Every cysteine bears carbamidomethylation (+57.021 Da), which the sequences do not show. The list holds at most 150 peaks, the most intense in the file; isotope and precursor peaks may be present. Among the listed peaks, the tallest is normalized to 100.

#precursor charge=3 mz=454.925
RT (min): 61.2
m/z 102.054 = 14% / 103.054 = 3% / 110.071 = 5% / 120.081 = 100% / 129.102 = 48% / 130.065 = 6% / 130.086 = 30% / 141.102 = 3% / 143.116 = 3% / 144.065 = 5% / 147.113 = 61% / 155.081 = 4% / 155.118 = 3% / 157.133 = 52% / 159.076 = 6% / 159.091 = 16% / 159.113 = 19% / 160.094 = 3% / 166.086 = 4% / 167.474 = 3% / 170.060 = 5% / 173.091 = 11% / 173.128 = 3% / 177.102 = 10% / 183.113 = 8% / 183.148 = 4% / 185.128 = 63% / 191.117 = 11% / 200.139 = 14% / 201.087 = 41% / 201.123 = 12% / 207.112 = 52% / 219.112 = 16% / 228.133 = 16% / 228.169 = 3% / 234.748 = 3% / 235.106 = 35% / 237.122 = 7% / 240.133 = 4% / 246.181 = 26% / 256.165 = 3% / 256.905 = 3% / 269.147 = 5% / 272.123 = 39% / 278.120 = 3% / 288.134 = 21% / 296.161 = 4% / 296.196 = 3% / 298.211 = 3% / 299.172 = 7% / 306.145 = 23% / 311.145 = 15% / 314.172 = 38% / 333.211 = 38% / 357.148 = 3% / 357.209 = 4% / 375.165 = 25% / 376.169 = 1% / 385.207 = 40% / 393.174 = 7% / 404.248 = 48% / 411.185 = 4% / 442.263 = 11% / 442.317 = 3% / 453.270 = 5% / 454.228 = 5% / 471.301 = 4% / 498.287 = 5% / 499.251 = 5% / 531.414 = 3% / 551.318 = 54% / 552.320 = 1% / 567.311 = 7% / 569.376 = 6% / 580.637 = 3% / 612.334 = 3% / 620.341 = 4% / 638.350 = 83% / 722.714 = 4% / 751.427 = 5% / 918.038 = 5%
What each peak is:
ion	m/z
y1 +K	147.11
y2 +V	246.18
y3 +S	333.21
y4 +A	404.25
y5 +F	551.32
y6 +S	638.35
y7 +I	751.43
b2 +LA	185.13
b3 +E	314.17
b4 +A	385.21
b5 +L	498.29
b6 +N	612.33
y1-H2O	129.10
y1-NH3	130.09
y2-H2O	228.17
y6-H2O	620.34
b3-H2O	296.16
a2	157.13
a4	357.21
AS internal	159.08
AE-CO internal	173.09
IS-CO internal	173.13
IS-H2O internal	183.11
FA-CO internal	191.12
LN-CO internal	200.14
AE internal	201.09
IS internal	201.12
SF-CO internal	207.11
FA internal	219.11
LN internal	228.13
SF internal	235.11
AEA internal	272.12
SFA-H2O internal	288.13
ALN internal	299.17
SFA internal	306.15
SFAS internal	393.17
imm E	102.05
imm F	120.08
y5 isotope	552.32
Assignment: LAEALNISFASVK
P(correct): 99%
Modified residues: none
Theoretical neutral mass: 1361.7555 Da
Explained intensity: 82%
Backbone bonds with an ion: 11 of 12
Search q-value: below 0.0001

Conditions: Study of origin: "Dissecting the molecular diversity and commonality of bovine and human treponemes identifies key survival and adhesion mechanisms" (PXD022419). Sample details: material: cell pellet. Digestion of the proteins employed trypsin. Acquired on Q Exactive.